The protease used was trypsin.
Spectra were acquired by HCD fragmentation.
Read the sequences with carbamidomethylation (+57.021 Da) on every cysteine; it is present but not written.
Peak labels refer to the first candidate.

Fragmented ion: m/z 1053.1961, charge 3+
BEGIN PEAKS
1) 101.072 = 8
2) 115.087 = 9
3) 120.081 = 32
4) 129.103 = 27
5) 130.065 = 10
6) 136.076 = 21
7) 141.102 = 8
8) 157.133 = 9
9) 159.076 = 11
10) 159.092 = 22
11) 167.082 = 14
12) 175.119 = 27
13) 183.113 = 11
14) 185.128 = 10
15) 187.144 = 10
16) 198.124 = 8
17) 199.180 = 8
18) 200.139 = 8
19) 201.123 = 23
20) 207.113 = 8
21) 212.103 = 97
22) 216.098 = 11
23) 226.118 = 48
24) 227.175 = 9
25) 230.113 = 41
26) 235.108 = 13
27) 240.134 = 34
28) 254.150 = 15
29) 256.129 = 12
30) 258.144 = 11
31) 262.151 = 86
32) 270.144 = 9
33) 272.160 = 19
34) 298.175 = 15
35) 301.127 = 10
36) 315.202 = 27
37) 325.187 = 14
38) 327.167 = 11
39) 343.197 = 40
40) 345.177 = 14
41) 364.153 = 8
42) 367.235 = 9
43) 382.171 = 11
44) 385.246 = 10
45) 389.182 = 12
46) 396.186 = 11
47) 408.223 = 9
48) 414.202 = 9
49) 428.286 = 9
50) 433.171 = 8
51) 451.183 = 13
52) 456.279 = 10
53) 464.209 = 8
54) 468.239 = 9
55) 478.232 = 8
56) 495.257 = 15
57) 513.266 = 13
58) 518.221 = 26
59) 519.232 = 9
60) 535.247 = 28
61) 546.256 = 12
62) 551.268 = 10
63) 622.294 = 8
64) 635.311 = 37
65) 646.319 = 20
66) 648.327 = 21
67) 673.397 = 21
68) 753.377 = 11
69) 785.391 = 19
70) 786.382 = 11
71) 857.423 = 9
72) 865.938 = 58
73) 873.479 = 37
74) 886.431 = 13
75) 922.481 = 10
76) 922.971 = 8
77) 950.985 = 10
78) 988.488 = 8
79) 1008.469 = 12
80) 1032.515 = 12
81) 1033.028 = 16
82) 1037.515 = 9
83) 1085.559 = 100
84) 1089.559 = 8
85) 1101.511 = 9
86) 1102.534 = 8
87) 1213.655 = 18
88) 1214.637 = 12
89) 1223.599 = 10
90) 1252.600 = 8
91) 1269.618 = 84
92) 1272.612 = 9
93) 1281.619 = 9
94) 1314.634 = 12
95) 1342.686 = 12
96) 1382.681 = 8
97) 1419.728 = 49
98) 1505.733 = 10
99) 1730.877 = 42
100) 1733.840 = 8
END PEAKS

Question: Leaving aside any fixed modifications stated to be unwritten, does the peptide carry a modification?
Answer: No modifications to list.

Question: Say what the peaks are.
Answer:
Q immonium 101.07
F immonium 120.08
Y immonium 136.08
y1 175.12
b3-H2O 240.13
b3 258.14
b4-H2O 327.17
b4 345.18
int PQY 389.18
b5-H2O 414.20
int SFTD 451.18
b6-H2O 513.27
int PQYE 518.22
int PQYEK 646.32
y6 673.40
y13++ 753.38
y15-NH3++ 857.42
y15++ 865.94
y8 873.48
y16++ 922.48
y17++ 950.99
y9 988.49
y18++ 1032.52
y10 1085.56
y11 1213.66
b13 1314.63
y12 1342.69
y13 1505.73
y15 1730.88

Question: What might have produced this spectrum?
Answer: GSLSSVSFTDIYGLPQYEKPDAEGSQLLR (prob. 0.99)

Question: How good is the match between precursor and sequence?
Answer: m/z (calc) = 1053.1945; error = +1.6 ppm.

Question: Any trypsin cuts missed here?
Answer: Zero.

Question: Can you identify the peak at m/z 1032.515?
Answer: The peak at m/z 1032.515 is assigned to y18++, which represents the last 18 residues (YGLPQYEKPDAEGSQLLR), charge 2+.